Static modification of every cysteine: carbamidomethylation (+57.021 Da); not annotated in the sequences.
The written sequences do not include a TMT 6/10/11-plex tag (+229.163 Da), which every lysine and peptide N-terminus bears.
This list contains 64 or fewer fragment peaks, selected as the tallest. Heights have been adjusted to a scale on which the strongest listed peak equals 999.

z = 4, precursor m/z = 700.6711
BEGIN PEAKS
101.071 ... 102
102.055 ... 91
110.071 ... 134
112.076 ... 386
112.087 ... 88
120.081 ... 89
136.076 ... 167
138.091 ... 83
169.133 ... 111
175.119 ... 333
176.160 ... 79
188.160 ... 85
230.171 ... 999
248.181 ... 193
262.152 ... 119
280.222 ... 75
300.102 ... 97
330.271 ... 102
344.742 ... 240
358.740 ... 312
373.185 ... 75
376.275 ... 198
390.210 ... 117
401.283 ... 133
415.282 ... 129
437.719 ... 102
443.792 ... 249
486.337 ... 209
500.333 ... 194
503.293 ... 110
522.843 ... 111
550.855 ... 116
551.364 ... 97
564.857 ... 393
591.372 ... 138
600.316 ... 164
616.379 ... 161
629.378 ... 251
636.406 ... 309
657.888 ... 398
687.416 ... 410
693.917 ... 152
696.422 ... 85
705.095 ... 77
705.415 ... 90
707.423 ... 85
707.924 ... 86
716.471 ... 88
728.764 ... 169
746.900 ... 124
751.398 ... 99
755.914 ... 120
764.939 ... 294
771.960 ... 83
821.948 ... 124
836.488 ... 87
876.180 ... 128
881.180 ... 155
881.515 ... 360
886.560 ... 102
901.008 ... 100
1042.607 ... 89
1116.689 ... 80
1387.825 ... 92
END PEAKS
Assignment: KELGLEEGVDNLKALIQSR (99%)
Formula: C115[13C]12H218N29[15N]3O37; Calculated monoisotopic mass: 2798.6474 Da; Bonds covered: 17 of 18; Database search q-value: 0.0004; Protein match: DnaJ homolog subfamily C member 9 (Dnajc9, Q91WN1); Protein's organism: Mus musculus; Neutral mass: 2798.655 Da
Labelled peaks: 101.071 = imm Q | 102.055 = imm E | 112.087 = imm R-NH3 | 175.119 = y1 | 230.171 = tag ion | 262.152 = y2 | 358.740 = b2++ | 373.185 = y3-NH3 | 390.210 = y3 | 415.282 = b3++ | 443.792 = b4++ | 500.333 = b5++ | 503.293 = y4 | 522.843 = y7++ | 564.857 = b6++ | 616.379 = y5 | 629.378 = b7++ | 636.406 = y9++ | 657.888 = b8++ | 687.416 = y6 | 693.917 = y10++ | 696.422 = prec-NH3++++ | 705.095 = b13+++ | 707.423 = b9++ | 707.924 = b9++ M+1 | 716.471 = b2 | 728.764 = b14+++ | 764.939 = b10++ | 771.960 = y12++ | 821.948 = b11++ | 836.488 = y13++ | 901.008 = y14++ | 1042.607 = y17++

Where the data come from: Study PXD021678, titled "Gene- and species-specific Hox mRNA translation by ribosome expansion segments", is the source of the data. The sample originates from Mus musculus. Recorded for this sample: strain: C3H/10T1/2; material: cell lysate; extract: 4xS1m aptamer RNA pulldown, RNase A eluate. Protease used: trypsin. Instrument used: LTQ Orbitrap Elite. Fragmentation used: HCD.